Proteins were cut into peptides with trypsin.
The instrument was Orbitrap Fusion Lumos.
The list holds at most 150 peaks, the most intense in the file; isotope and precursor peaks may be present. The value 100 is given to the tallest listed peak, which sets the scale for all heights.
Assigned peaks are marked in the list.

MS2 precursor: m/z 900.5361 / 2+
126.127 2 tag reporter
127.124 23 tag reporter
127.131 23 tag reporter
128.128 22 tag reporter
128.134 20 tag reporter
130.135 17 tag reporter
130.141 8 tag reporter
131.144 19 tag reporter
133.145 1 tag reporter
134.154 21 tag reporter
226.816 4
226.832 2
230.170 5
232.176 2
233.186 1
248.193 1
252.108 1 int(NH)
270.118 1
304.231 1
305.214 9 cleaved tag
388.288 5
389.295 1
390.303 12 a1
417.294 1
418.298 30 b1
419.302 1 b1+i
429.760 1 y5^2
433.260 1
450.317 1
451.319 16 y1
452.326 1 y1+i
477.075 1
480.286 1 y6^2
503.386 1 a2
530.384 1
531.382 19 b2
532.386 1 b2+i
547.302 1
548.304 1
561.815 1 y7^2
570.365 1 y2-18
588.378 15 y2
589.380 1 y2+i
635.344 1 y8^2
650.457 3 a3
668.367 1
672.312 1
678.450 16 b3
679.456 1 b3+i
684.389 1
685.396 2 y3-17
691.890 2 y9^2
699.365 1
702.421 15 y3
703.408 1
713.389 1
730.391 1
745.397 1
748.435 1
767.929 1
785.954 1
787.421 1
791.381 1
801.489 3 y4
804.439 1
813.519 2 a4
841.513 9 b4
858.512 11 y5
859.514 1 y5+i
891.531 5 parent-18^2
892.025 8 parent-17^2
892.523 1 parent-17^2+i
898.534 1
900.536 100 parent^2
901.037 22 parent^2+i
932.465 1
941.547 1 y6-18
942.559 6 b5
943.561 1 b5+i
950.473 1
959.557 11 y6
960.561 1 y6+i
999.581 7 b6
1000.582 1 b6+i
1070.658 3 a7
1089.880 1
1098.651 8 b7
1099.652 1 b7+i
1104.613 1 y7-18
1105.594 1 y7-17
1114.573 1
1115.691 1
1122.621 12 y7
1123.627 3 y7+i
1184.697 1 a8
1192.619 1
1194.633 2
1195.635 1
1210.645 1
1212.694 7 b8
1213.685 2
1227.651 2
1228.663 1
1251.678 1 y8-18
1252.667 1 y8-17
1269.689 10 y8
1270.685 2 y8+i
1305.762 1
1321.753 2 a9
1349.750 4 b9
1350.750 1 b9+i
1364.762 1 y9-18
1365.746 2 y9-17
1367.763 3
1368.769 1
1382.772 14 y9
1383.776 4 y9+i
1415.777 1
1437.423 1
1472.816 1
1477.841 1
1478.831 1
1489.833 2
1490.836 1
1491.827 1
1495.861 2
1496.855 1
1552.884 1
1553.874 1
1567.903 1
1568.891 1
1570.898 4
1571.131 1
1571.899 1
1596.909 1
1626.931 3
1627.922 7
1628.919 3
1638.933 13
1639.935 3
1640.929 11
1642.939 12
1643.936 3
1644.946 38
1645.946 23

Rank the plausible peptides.
* [+304.2071]-ILFYTGVNHK[+304.2071] (confidence 0.99)